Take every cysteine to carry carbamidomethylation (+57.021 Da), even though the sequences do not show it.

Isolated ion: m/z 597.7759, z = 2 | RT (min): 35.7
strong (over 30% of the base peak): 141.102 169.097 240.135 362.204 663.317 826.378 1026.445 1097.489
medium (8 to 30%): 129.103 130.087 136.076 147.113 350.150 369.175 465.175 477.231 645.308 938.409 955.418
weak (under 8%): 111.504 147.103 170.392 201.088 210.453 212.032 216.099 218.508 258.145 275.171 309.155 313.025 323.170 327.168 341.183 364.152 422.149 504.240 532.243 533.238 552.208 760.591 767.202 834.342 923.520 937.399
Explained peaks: 147.113: y1; 275.171: y2; 362.204: y3; 477.231: y4; 663.317: y5; 826.378: y6; 955.418: y7; 1026.445: y8; 1097.489: y9; 169.097: b2; 240.135: b3; 369.175: b4; 532.243: b5; 129.103: y1-H2O; 130.087: y1-NH3; 258.145: y2-NH3; 645.308: y5-H2O; 937.399: y7-H2O; 141.102: a2; 341.183: a4; 201.088: int(AE); 216.099: int(SQ); 350.150: int(YW); 364.152: int(AEY); 465.175: int(YWN[Deamidated]); 552.208: int(YWN[Deamidated]S); 136.076: imm. Y
Match: PAAEYWN[Deamidated]SQK
Confidence: 0.99
Not ruled out: none found
Molecular formula: C54H75N13O18; Monoisotopic mass: 1193.5353 Da; Protein: HLA class II histocompatibility antigen, DP beta 1 chain (HLA-DPB1, P04440); Taxon: Homo sapiens; Neutral mass: 1193.537 Da

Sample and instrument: Sampled organism(s): Homo sapiens. The digestion used trypsin. Note that fragmentation was by HCD.